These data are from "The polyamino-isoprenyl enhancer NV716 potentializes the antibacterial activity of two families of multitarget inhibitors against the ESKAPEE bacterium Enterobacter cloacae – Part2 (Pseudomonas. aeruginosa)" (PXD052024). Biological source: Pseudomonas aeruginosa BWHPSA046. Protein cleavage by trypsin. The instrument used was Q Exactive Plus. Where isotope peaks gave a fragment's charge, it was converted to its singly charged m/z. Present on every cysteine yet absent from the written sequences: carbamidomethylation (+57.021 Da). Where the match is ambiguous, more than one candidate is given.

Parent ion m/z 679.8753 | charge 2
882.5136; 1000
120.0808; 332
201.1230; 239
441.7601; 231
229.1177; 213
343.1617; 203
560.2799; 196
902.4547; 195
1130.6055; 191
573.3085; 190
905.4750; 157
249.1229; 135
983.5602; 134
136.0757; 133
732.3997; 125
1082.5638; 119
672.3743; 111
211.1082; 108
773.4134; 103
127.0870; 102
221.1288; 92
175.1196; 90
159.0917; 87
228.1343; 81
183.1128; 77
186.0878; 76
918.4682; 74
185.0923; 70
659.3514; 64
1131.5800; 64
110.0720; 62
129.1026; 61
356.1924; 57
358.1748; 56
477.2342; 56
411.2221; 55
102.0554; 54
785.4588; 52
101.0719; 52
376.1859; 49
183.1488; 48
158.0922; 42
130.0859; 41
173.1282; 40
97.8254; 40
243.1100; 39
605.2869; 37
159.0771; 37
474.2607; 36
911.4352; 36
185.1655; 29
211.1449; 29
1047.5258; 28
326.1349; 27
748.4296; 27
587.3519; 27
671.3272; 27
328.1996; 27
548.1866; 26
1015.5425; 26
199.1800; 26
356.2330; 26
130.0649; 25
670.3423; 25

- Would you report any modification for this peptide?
  No, nothing to report.

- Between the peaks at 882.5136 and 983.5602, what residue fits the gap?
  Between the peaks lies a gap of 101.0466, matching threonine (T), for which the residue mass is 101.0477.

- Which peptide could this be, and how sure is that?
  EVFTPLVGNQVR
Match probability: 99%
Next best: -

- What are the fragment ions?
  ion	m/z
y1 +R	175.1196
y5	573.3085
y6 +V	672.3743
y7 +L	785.4588
y8 +P	882.5136
y8^2+	441.7601
y9 +T	983.5602
b2 +EV	229.1177
b3 +F	376.1859
b4 +T	477.2342
y1-17	158.0922
b2-18	211.1082
b3-18	358.1748
a1	102.0554
a2	201.1230
internal PL-28	183.1488
internal PL	211.1449
internal FT-28	221.1288
internal QV	228.1343
internal NQ	243.1100
internal FT	249.1229
immonium Q	101.0719
immonium F	120.0808

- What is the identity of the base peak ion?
  Peak at m/z 882.5136, assigned y8: the last 8 residues (PLVGNQVR), charge 1+.

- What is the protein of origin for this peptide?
  Cysteine--tRNA ligase (cysS, Q9I2U7), residues 13 to 24.

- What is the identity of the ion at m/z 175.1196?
  The ion at m/z 175.1196 is y1, corresponding to the last residue (R), charge 1+.